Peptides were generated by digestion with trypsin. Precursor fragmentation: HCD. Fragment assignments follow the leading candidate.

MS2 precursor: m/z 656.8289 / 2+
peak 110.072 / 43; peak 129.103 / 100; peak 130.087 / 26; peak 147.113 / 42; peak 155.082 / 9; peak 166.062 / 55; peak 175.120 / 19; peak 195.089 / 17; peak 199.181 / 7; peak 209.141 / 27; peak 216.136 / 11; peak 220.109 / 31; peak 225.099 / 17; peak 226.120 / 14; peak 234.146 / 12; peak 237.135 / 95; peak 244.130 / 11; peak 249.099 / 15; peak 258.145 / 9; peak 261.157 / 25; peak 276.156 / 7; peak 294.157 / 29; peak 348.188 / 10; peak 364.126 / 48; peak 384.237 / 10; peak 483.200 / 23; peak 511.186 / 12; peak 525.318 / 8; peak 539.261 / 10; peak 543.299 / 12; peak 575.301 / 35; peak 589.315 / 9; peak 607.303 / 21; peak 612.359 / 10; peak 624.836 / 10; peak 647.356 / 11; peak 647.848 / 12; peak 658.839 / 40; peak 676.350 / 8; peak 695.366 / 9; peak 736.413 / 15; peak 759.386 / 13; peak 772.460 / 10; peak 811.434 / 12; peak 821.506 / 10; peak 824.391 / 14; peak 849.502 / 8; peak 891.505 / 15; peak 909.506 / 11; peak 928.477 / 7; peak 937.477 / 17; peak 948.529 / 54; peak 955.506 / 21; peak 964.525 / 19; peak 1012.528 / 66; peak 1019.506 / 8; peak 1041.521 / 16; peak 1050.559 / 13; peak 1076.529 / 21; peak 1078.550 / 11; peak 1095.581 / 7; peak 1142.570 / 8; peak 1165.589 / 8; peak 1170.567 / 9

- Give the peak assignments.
  - b2, 237.135
- y10-CH4SO, 1012.528
- immonium H, 110.072
- y11-CH4SO^2, 575.301
- b3, 294.157
- a2, 209.141
- y10, 1076.529
- y11^2, 607.303
- y9-CH4SO, 955.506
- y1, 175.120
- y7-CH4SO, 759.386
- parent-CH4SO^2, 624.836
- y5, 589.315
- y6, 676.350
- y5-CH4SO, 525.318
- y9, 1019.506

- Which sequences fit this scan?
  VHGPVM[Oxidation]SPAVM[Oxidation]R (almost certain)
Likely interfering peptide: SKADHGVELLNK (2+, m/z 655.86): y1 147.113, b2 216.136, y2 261.157, b5 539.261, y7 772.460, b8 824.391, b9 937.477, b10 1050.559, y10 1095.581